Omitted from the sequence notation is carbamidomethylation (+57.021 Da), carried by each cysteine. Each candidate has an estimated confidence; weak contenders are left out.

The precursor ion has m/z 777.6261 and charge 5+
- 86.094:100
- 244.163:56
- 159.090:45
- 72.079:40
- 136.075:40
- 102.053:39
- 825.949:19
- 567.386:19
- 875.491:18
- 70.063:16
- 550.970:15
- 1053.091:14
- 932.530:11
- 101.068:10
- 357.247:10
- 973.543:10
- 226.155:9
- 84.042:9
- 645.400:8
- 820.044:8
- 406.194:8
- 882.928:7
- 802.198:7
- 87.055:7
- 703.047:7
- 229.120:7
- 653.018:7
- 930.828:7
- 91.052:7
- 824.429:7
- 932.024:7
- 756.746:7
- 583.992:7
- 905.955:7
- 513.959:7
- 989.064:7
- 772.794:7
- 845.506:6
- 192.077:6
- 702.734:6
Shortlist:
* VPVLVHHNKPLAESQVILEYIDETWENYPILPK | possible
Peak labels:
- 86.094:100 "L/I immonium"
- 244.163:56 "y2"
- 159.090:45 "W immonium"
- 72.079:40 "V immonium"
- 136.075:40 "Y immonium"
- 102.053:39 "n/a"
- 825.949:19 "n/a"
- 567.386:19 "y5"
- 875.491:18 "b23+++"
- 70.063:16 "P immonium"
- 550.970:15 "n/a"
- 1053.091:14 "n/a"
- 932.530:11 "n/a"
- 101.068:10 "n/a"
- 357.247:10 "y3"
- 973.543:10 "y8"
- 226.155:9 "y2-H2O"
- 84.042:9 "n/a"
- 645.400:8 "b6"
- 820.044:8 "n/a"
- 406.194:8 "int LEY"
- 882.928:7 "n/a"
- 802.198:7 "n/a"
- 87.055:7 "N immonium"
- 703.047:7 "n/a"
- 229.120:7 "n/a"
- 653.018:7 "n/a"
- 930.828:7 "n/a"
- 91.052:7 "n/a"
- 824.429:7 "n/a"
- 932.024:7 "n/a"
- 756.746:7 "n/a"
- 583.992:7 "n/a"
- 905.955:7 "n/a"
- 513.959:7 "n/a"
- 989.064:7 "n/a"
- 772.794:7 "n/a"
- 845.506:6 "n/a"
- 192.077:6 "n/a"
- 702.734:6 "n/a"

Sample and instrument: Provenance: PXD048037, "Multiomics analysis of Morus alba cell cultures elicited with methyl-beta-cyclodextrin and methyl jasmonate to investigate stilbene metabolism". Species: Morus alba. Conditions of this sample: material: suspension culture cells; extract: total protein, phenol extraction, tryptic digest. Peptides were generated by digestion with trypsin. The mass spectrometer used was 6550 iFunnel Q-TOF LC/MS, with CID as the fragmentation method.